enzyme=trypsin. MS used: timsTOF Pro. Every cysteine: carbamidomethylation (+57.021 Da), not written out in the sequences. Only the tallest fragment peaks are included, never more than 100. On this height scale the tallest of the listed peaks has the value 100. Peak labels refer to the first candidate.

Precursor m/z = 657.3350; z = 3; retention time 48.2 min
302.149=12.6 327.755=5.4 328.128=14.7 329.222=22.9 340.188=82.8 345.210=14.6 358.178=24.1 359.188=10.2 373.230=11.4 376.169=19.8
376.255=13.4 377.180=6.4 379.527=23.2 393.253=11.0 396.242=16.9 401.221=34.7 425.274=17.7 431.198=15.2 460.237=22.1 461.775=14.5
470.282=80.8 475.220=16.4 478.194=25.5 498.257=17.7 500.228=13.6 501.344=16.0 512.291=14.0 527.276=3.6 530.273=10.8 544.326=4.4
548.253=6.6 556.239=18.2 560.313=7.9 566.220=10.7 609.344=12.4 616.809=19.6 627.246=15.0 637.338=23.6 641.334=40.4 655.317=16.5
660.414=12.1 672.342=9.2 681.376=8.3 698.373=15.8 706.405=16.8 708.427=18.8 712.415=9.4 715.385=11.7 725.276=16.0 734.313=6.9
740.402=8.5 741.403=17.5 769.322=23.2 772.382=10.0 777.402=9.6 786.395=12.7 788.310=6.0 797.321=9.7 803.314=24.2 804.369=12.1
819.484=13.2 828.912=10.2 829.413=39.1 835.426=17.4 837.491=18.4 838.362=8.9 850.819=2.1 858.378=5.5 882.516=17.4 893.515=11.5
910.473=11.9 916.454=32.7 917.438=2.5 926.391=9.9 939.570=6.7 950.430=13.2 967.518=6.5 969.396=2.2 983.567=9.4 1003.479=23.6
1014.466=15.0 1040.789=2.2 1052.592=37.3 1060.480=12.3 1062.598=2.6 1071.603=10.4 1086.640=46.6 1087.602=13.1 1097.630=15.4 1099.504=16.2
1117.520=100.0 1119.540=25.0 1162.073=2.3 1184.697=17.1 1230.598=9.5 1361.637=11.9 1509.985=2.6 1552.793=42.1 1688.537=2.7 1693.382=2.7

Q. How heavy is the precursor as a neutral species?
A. 1968.983 Da, found by subtracting 1.00728 from the m/z and multiplying the difference by 3.

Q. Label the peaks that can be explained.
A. 393.253 = y_3+ +FVK, 772.382 = y_6+ +TDY, 829.413 = y_7+ +G, 916.454 = y_8+ +S, 1003.479 = y_9+ +S, 1060.480 = y_10+ +G, 1117.520 = y_11+ +G, 1230.598 = y_12+ +I, 302.149 = b_3+ +VAM, 401.221 = b_4+ +V, 740.402 = b_7+ +PIE, 967.518 = b_10+ +IGG, 1099.504 = y_11-H2O+

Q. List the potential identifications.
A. VAMVPIEIGGSSGTDYFVK
P(correct): 0.99
Other possibilities: none found

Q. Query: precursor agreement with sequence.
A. That is an error of -1.8 ppm, since the calculated m/z is 657.3362.

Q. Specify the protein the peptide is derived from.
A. Membrane fusion protein, multidrug efflux system (SAMN05444388_104358, A0A1M5MYU6), residues 326 to 344.